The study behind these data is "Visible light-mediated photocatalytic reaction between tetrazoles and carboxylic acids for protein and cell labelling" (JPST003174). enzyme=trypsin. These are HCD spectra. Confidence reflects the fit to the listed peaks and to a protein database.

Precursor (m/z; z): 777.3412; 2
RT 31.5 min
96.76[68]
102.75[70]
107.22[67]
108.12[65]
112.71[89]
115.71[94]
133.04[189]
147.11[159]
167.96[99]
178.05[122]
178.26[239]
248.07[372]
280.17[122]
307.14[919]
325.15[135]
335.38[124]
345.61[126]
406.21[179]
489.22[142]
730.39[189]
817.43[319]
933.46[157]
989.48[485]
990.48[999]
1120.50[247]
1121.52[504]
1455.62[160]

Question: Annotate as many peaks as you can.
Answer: 147.11 y1 +K, 307.14 y2 +C[+57.0215], 406.21 y3 +V, 730.39 y7, 817.43 y8 +S, 989.48 y10 +GD, 1120.50 y11 +M, 133.04 imm. C(cam)

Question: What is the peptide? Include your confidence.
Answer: VSSC[+57.0215]MGDSGGPLVC[+57.0215]K 99%

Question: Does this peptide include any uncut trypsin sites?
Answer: No site was missed.

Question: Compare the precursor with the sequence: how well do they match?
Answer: Theoretical m/z = 777.3415, thus error = -0.3 ppm.